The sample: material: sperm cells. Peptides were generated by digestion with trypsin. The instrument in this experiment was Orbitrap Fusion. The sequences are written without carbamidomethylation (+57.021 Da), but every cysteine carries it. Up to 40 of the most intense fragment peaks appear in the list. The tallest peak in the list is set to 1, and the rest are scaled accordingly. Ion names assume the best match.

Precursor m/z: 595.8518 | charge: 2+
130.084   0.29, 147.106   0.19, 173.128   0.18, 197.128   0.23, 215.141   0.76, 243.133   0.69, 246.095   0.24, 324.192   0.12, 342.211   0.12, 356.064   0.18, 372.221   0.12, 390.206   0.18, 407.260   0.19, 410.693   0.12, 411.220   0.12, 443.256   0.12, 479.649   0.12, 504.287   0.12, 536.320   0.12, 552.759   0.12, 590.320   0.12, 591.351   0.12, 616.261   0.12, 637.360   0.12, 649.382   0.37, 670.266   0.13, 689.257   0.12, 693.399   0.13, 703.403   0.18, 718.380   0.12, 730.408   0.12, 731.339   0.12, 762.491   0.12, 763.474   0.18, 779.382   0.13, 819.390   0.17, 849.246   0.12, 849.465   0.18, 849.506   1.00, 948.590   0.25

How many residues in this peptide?
The peptide is 10 residues long.

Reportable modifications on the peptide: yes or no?
None.

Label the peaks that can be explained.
[(130.084, "y1-NH3"), (215.141, "a2"), (243.133, "b2"), (324.192, "b3-H2O"), (407.260, "y3"), (411.220, "b4-H2O"), (649.382, "y5"), (762.491, "y6"), (849.506, "y7"), (948.590, "y8")]

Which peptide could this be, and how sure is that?
ELVSLIEFLK, confident

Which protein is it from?
Dynein axonemal heavy chain 3 (DNAH3, A0A6D2W8J6, Pan troglodytes), residues 721 to 730 (not unique: other genes encoding it, 1).

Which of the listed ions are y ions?
y3, y5, y6, y7 and y8.

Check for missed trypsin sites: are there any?
No.